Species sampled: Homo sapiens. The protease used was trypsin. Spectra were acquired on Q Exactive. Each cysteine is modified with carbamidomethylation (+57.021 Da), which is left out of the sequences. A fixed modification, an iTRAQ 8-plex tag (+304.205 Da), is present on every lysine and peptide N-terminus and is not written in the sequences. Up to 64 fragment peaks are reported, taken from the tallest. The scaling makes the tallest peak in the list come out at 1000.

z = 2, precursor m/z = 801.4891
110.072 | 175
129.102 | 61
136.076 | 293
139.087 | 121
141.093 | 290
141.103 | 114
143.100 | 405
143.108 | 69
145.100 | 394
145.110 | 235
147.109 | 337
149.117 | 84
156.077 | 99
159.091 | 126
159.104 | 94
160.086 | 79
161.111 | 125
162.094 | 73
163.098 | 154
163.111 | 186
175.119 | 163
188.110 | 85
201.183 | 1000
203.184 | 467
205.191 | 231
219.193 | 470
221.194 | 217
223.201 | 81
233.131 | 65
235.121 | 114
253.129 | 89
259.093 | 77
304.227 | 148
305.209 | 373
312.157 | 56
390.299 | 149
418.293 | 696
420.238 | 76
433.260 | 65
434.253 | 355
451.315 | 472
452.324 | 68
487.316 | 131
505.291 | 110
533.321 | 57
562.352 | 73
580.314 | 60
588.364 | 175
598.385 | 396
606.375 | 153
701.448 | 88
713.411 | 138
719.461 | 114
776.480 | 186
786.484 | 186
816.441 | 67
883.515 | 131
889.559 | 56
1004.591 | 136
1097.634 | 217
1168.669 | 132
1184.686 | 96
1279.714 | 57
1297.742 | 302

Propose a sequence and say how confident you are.
ISTIGIDFK, probability 99%

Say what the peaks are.
y1 +K at 451.315, y2 +F at 598.385, y3 +D at 713.411, y5 +GI at 883.515, y7 +TI at 1097.634, y8 +S at 1184.686, b1 +I at 418.293, b3 +ST at 606.375, b4 +I at 719.461, b5 +G at 776.480, b6 +I at 889.559, b7 +D at 1004.591, y5-H2O++ at 433.260, b2-H2O at 487.316, b3-H2O at 588.364, b4-H2O at 701.448, a1 at 390.299, whole tag at 305.209

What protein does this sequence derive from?
Ras-related protein Rab-8A (RAB8A, P61006), residues 38 to 46 (shared; other genes: 3).

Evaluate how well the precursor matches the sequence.
We calculate m/z 801.4898, so the error is -0.8 ppm.

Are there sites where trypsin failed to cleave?
It has none.